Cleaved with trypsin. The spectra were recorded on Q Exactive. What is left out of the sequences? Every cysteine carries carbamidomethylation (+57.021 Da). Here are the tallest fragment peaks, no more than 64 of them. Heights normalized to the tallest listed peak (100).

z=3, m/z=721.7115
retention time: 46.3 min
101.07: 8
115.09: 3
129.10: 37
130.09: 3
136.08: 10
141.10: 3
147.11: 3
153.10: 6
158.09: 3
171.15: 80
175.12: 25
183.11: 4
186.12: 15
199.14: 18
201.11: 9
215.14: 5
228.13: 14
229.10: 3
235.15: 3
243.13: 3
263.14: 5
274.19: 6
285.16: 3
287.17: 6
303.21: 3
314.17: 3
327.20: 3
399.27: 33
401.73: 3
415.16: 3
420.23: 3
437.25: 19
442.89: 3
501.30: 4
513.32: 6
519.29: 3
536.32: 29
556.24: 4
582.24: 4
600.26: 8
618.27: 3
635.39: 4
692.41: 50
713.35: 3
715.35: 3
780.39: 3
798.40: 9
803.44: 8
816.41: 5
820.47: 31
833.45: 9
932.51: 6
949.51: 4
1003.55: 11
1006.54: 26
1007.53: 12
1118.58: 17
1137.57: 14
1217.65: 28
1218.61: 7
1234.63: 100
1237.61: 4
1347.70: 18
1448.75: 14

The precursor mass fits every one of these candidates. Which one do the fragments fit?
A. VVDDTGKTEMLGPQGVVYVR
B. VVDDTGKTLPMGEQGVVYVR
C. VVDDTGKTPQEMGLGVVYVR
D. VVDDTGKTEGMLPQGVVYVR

Answer: B (VVDDTGKTLPMGEQGVVYVR).

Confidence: confident, 99%
Labelled peaks:
| m/z | ion |
|---|---|
| 175.12 | y1 |
| 274.19 | y2 |
| 437.25 | y3 |
| 536.32 | y4 |
| 635.39 | y5 |
| 692.41 | y6 |
| 820.47 | y7 |
| 949.51 | y8 |
| 1006.54 | y9 |
| 1137.57 | y10 |
| 1234.63 | y11 |
| 1347.70 | y12 |
| 1448.75 | y13 |
| 199.14 | b2 |
| 314.17 | b3 |
| 715.35 | b7 |
| 816.41 | b8 |
| 158.09 | y1-NH3 |
| 420.23 | y3-NH3 |
| 519.29 | y4-NH3 |
| 803.44 | y7-NH3 |
| 798.40 | b8-H2O |
| 171.15 | a2 |
| 186.12 | GK internal |
| 201.11 | PM-CO internal |
| 215.14 | TL internal |
| 229.10 | PM internal |
| 235.15 | VY-CO internal |
| 263.14 | VY internal |
| 285.16 | QGV internal |
| 287.17 | TGK internal |
| 415.16 | PMGE internal |
| 101.07 | imm. Q |
| 136.08 | imm. Y |